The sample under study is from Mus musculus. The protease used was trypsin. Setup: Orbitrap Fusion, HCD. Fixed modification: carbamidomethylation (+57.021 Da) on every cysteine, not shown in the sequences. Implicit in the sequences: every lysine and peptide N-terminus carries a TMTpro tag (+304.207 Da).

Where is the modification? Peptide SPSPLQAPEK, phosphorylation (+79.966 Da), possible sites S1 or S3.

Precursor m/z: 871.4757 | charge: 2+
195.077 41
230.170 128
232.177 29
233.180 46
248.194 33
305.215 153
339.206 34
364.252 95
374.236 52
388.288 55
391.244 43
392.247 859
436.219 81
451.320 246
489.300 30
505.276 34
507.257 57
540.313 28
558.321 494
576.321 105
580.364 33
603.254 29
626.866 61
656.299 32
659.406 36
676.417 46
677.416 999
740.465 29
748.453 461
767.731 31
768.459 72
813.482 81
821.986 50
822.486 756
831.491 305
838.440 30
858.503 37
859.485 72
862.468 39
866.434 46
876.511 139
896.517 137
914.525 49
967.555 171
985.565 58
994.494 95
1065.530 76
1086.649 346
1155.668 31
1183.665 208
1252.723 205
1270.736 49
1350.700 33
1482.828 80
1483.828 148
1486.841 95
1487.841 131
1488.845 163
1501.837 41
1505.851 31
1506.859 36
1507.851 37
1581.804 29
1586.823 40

The ion evidence from b1 at 392.247, b2 at 489.300 and y9 at 1350.700 matches a modified S3 and not a modification on S1. The modification is located at S3, i.e. SPS[Phospho]PLQAPEK.

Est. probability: 99%
Peaks accounted for: 451.320 (y1), 580.364 (y2), 677.416 (y3), 748.453 (y4), 876.511 (y5), 1086.649 (y7), 1350.700 (y9), 392.247 (b1), 489.300 (b2), 656.299 (b3), 866.434 (b5), 994.494 (b6), 1065.530 (b7), 659.406 (y3-H2O), 858.503 (y5-H2O), 859.485 (y5-NH3), 1155.668 (y8-H3PO4), 1252.723 (y9-H3PO4), 626.866 (y9-H3PO4++), 558.321 (b3-H3PO4), 768.459 (b5-H3PO4), 896.517 (b6-H3PO4), 967.555 (b7-H3PO4), 364.252 (a1), 838.440 (a5), 822.486 (parent-H3PO4++), 862.468 (parent-H2O++), 603.254 (int. PS[Phospho]PLQ), 305.215 (whole tag)